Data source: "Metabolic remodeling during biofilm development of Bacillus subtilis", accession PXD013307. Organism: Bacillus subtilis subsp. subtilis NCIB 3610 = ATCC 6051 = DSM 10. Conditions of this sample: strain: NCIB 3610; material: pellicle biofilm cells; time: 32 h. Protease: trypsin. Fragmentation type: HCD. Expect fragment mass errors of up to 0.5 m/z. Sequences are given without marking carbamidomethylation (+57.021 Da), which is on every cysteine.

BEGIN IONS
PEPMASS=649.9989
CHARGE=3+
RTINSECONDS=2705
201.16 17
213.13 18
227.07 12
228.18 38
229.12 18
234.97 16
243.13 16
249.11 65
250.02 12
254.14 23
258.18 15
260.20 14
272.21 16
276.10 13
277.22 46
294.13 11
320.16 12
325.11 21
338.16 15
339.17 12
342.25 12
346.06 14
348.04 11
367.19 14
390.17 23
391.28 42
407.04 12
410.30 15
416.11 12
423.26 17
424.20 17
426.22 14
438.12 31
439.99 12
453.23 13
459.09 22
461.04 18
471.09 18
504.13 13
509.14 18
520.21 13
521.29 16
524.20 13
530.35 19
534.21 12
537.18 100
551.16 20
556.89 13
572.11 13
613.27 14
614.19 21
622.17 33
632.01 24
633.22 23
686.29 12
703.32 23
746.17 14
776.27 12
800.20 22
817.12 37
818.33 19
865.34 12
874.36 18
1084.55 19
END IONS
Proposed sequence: YLASLLDAGNLNNQANEK (99%)
Chemical formula: C83H134N24O30
Theoretical neutral mass: 1946.9698 Da
Error: +2.6 ppm
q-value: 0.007
Taxon: Bacillus subtilis
Neutral mass: 1946.975 Da
Fragment matches: 249.11 a2; 258.18 y2-H2O; 276.10 y2; 277.22 b2; 320.16 a3; 348.04 b3; 390.17 y3; 461.04 y4; 530.35 b5-H2O; 551.16 y10 2+; 686.29 y6-NH3; 703.32 y6; 776.27 b7; 817.12 y7